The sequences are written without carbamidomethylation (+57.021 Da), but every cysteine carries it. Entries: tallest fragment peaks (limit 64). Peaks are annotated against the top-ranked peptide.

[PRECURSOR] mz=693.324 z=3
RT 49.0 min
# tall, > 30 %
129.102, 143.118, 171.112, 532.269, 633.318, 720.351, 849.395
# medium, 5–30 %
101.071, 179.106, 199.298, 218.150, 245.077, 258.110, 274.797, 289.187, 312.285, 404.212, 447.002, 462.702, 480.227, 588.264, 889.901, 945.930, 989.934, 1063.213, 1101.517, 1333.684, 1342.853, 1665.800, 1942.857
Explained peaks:
218.150: y2 +AK
289.187: y3 +A
404.212: y4 +D
532.269: y6 +GA
633.318: y7 +T
720.351: y8 +S
849.395: y9 +E
889.901: y18++
989.934: y20++ +AE
171.112: b2 +VA
1101.517: b11
129.102: y1-H2O
480.227: y10-H2O++
143.118: a2
245.077: internal ED
258.110: internal QE
101.071: imm Q
Possible identities:
1. VAEDVKSEDGAQESTGADAAK	0.99
Chemical formula: C83H136N24O38; Monoisotopic mass: 2076.9447 Da; Bond coverage: 11 of 20; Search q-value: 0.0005; Neutral mass: 2076.950 Da; Residues whose order the peaks leave open: D4-A11, G16-A17, A20-K21

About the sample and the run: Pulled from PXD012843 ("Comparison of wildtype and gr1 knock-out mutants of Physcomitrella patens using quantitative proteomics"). This sample is of Physcomitrium patens origin. Cleavage enzyme: trypsin. The instrument in this experiment was Q Exactive; ions were fragmented by HCD.